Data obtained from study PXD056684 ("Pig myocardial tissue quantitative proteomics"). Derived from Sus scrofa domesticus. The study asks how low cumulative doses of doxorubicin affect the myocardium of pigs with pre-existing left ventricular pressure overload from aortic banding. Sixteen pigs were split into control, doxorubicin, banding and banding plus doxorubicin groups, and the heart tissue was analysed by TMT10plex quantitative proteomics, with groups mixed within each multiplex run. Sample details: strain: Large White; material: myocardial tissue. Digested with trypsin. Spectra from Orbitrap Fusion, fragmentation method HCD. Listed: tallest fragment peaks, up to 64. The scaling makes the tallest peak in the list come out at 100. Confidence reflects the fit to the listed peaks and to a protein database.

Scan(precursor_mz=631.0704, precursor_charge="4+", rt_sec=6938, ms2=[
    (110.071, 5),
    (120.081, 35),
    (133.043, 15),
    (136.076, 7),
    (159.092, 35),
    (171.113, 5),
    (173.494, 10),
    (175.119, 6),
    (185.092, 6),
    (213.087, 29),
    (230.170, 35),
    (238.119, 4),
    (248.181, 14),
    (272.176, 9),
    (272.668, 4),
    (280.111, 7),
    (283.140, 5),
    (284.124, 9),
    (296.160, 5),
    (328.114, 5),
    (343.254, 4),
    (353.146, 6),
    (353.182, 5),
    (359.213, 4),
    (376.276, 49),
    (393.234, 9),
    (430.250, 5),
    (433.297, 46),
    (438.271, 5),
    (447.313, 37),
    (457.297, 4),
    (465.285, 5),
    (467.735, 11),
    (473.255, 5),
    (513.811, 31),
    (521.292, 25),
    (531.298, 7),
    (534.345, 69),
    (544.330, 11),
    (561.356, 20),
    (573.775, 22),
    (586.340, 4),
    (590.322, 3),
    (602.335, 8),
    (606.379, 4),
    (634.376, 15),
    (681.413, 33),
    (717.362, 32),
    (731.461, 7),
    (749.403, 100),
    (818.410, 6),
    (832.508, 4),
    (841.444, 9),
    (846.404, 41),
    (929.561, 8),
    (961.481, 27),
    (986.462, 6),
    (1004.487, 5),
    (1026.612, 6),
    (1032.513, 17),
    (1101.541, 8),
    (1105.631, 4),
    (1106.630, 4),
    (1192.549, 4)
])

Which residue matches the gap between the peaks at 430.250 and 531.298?
Taking the difference yields 101.048, in agreement with threonine (T), residue mass 101.048.

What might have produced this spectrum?
#1 (tmt)-EATADEWTTC(cam)TPPTGLQGK(tmt) (99%)

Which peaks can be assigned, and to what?
376.28 (y1) | 433.30 (y2) | 846.40 (b6) | 230.17 (intact tag) | 159.09 (imm. W) | 717.36 (b5) | 513.81 (y8++) | 561.36 (y3) | 133.04 (imm. C(cam)) | 544.33 (y3-NH3) | 929.56 (y7) | 602.34 (b4) | 731.46 (y5) | 531.30 (b3) | 818.41 (a6) | 1026.61 (y8) | 430.25 (b2) | 353.18 (PPTG internal) | 465.29 (y7++) | 296.16 (TPP internal) | 359.21 (b1) | 272.67 (y3-NH3++) | 832.51 (y6)

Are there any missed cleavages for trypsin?
Missed sites: 0.